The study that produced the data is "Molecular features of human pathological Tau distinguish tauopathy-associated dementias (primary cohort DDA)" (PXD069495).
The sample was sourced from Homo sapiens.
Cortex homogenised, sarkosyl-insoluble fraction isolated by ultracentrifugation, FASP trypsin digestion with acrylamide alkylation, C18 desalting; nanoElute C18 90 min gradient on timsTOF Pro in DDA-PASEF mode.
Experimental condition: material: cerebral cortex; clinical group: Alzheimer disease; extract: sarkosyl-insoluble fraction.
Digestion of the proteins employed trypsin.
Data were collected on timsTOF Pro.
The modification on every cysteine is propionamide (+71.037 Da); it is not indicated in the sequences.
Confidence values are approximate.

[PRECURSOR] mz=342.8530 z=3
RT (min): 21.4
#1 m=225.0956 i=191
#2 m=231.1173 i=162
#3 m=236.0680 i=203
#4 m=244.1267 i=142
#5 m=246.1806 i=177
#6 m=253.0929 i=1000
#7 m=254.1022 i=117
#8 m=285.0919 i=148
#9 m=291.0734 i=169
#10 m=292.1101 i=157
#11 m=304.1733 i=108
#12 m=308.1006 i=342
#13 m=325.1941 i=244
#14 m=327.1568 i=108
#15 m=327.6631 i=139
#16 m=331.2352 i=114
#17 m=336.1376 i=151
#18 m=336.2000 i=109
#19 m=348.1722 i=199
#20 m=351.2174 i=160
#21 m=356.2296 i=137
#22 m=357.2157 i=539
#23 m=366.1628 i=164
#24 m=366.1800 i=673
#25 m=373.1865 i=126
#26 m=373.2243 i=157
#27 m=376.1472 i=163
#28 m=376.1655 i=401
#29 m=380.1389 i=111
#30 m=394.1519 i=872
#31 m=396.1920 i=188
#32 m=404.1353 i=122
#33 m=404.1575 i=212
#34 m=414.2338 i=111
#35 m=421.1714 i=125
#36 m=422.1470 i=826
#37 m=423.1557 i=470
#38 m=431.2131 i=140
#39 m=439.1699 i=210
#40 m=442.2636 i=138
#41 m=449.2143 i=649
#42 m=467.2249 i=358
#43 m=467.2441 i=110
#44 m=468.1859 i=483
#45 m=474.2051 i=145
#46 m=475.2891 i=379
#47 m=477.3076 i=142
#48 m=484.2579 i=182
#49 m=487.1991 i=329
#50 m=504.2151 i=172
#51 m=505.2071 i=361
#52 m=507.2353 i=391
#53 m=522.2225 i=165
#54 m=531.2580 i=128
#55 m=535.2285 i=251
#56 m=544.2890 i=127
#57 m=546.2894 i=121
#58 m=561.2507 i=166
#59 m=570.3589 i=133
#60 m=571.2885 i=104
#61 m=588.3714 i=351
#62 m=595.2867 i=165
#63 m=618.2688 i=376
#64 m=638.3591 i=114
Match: WDHLTQVK (moderate)
Annotated peaks:
| m/z | ion |
|---|---|
| 246.1806 | y2 |
| 327.1568 | b5^2+ |
| 356.2296 | y3-H2O |
| 357.2157 | y3-NH3 |
| 439.1699 | b3 |
| 475.2891 | y4 |
| 570.3589 | y5-H2O |
| 588.3714 | y5 |